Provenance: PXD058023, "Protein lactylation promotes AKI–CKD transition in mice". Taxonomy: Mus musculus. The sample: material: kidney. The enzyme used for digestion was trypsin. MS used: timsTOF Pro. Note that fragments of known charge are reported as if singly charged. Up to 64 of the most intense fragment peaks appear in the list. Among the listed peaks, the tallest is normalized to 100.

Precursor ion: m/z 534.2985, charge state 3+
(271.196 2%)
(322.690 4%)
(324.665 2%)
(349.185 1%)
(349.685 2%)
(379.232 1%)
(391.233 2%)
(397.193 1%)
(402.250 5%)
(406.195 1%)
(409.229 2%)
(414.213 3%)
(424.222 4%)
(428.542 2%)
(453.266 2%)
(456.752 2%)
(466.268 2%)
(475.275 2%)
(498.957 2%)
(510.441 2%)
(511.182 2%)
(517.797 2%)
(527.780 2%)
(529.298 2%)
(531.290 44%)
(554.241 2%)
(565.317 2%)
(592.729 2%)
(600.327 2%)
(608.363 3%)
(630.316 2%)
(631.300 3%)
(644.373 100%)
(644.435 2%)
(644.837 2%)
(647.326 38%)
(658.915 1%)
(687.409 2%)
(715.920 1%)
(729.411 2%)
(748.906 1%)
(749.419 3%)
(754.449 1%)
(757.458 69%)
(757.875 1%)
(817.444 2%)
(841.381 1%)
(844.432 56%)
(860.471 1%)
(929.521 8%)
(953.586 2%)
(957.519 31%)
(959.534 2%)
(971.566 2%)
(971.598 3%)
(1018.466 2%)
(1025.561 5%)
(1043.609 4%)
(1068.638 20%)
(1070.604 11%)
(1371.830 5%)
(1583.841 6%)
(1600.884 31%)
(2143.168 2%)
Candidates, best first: {"DNRFPK(hib)ILENLR": "high, 90%"}
Calculated monoisotopic mass: 1599.8733 Da; Cleavages seen: 8 of 11; From protein: Creatine kinase U-type, mitochondrial (Ckmt1, P30275); Residues: 339-350; Measured neutral mass: 1599.874 Da
Annotated peaks: 322.690 (y5^2), 379.232 (y6^2), 402.250 (y3), 414.213 (b6-NH3^2), 531.290 (y4), 600.327 (b9^2), 608.363 (y9^2), 644.373 (y5), 757.458 (y6), 844.432 (b6), 929.521 (a7), 953.586 (y7-H2O), 957.519 (b7), 971.598 (y7), 1068.638 (y8), 1070.604 (b8), 1371.830 (y10), 1600.884 (precursor)